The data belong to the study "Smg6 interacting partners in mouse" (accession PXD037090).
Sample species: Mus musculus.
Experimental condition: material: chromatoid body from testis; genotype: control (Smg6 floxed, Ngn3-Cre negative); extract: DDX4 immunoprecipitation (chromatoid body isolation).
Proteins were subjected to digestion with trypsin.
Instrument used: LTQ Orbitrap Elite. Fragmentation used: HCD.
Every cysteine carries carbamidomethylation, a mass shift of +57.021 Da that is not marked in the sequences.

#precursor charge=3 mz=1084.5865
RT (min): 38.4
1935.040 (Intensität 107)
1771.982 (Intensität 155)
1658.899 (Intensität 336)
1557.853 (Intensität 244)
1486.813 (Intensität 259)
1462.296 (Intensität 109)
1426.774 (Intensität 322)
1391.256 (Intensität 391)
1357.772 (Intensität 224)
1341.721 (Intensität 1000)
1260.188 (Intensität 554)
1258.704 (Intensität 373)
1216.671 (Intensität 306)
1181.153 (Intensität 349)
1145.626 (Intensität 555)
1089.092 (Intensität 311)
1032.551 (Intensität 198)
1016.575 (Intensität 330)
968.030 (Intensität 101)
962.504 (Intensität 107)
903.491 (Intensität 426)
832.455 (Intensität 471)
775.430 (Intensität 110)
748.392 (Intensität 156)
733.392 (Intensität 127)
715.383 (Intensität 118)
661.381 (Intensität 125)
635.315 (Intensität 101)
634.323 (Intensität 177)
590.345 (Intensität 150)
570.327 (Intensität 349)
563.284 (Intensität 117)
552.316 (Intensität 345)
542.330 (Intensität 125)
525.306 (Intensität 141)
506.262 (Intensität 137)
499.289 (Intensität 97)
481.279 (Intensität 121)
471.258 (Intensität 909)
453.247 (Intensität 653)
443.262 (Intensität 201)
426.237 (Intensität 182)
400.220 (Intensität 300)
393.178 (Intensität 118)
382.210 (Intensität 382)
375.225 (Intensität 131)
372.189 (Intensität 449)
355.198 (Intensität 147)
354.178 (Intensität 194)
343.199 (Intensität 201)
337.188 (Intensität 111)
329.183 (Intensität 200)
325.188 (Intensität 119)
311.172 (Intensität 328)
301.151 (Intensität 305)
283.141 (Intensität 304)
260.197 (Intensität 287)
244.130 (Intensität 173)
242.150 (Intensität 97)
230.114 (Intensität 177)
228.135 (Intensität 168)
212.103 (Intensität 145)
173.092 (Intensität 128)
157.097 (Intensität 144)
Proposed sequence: VGATAAVYSAAILEYLTAEVLELAGNASKDLK
Conf.: 99%
Modified residues: none
Formula: C146H239N35O48
Calculated mass: 3250.7337 Da
Precursor mass error: +1.2 ppm
Explained intensity: 83%
Bonds covered: 26 of 31
Measured neutral mass: 3250.738 Da
Order not fixed by the main ion series: V1-G2, N26-K29, L31-K32
Peak labels: 1341.721 (y25 2+); 471.258 (b6); 453.247 (b6-H2O); 1145.626 (y11); 1260.188 (y24 2+); 832.455 (y8); 903.491 (y9); 1391.256 (y26 2+); 382.210 (b5-H2O); 1258.704 (y12); 570.327 (b7); 1181.153 (y22 2+); 552.316 (b7-H2O); 1658.899 (y16); 1016.575 (y10); 311.172 (b4-H2O); 1426.774 (y27 2+); 1089.092 (y20 2+); 1216.671 (y23 2+); 301.151 (internal GATA); 400.220 (b5); 260.197 (y2); 1486.813 (y14); 1557.853 (y15); 1357.772 (y13); 443.262 (a6); 343.199 (internal TAAV); 329.183 (b4); 1032.551 (y19 2+); 230.114 (internal GAT); 244.130 (internal KD); 228.135 (b3); 1771.982 (y17); 212.103 (internal GAT-H2O); 157.097 (b2); 375.225 (y3); 173.092 (internal AT); 733.392 (b8); 542.330 (a7); 715.383 (b8-H2O); 393.178 (internal YSAA); 775.430 (y7); 1462.296 (y28 2+); 1935.040 (y18); 962.504 (b11); 968.030 (y18 2+); 242.150 (internal AAV)